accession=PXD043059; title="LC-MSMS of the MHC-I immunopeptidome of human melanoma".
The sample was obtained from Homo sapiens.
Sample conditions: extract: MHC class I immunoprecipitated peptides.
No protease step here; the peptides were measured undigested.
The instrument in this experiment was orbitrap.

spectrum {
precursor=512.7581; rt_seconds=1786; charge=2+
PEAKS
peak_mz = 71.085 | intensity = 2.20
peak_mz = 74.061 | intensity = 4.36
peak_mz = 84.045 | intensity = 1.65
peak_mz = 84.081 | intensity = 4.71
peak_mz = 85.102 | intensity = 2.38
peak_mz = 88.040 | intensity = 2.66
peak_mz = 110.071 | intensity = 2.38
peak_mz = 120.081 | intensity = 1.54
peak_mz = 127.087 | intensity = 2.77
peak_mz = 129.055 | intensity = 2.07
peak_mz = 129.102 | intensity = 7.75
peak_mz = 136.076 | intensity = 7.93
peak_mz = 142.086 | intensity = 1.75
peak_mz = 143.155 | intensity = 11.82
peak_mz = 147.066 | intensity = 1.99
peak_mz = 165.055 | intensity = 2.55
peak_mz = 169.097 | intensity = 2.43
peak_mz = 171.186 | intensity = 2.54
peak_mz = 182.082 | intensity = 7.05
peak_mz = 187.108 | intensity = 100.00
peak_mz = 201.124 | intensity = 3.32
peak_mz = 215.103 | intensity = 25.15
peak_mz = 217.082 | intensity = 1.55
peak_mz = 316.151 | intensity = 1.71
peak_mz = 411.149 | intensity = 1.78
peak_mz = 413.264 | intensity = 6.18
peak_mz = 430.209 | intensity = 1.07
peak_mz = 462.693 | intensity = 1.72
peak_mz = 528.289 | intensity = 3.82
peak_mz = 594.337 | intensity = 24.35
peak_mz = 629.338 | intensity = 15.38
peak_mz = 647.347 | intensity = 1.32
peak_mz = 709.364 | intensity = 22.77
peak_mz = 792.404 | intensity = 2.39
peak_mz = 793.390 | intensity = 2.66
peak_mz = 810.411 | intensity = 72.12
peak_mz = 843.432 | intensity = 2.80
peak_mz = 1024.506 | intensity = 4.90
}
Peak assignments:
mz,ion
182.08,y1 +Y
594.34,y5
709.36,y6 +D
810.41,y7 +T
215.10,b2 +DV
316.15,b3 +T
843.43,b8
792.40,y7-18
793.39,y7-17
88.04,a1
187.11,a2
1024.51,p
201.12,internal-VT
217.08,internal-TD
413.26,internal-GRAK
74.06,immonium T
84.08,immonium K-17
136.08,immonium Y
Candidates: {"DVTDGRAKY": 0.99}
Formula: C43H69N13O16; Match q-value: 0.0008; Order taken from the database: D1-V2, G5-K8